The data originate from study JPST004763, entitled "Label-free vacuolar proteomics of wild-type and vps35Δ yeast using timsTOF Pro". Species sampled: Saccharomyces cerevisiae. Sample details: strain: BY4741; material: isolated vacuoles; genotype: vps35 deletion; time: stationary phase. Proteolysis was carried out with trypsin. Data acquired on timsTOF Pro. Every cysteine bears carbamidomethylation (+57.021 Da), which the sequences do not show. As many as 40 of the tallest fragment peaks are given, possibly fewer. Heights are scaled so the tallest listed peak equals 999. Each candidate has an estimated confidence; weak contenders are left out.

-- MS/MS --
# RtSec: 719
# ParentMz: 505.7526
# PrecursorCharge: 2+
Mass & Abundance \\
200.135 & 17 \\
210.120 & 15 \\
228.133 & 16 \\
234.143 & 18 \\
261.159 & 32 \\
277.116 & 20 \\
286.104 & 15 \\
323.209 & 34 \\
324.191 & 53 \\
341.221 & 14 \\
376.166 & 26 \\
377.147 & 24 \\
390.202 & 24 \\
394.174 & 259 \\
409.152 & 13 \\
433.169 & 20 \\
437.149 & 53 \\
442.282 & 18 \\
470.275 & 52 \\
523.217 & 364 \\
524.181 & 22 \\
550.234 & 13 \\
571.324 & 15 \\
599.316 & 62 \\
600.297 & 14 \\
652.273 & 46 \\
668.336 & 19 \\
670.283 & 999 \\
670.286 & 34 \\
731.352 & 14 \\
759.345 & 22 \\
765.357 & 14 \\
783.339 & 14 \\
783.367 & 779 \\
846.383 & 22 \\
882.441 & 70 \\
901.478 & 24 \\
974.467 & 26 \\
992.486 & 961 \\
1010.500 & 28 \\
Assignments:
mz,ion
234.143,y2 +SK
394.174,y3 +C
523.217,y4 +E
670.286,y5 +F
783.367,y6 +I
882.441,y7 +V
228.133,b2 +QV
341.221,b3 +I
376.166,y3-H2O
377.147,y3-NH3
652.273,y5-H2O
765.357,y6-H2O
210.120,b2-H2O
323.209,b3-H2O
324.191,b3-NH3
470.275,b4-H2O
599.316,b5-H2O
600.297,b5-NH3
759.345,b6-H2O
846.383,b7-H2O
1010.500,prec
261.159,internal-IF
277.116,internal-FE
390.202,internal-IFE
437.149,internal-FEC
524.181,internal-FECS
550.234,internal-IFEC
Top candidate: QVIFECSK - high, 99%
PTMs: only the fixed ones | Precursor mass error: +0.4 ppm | Share of listed intensity explained: 50% | Bonds covered: 6 of 7 | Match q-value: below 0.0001 | From protein: V-type proton ATPase subunit a, Golgi isoform (STV1, P37296) | Residues: 152-159 | Taxon: Saccharomyces cerevisiae | Neutral mass: 1009.491 Da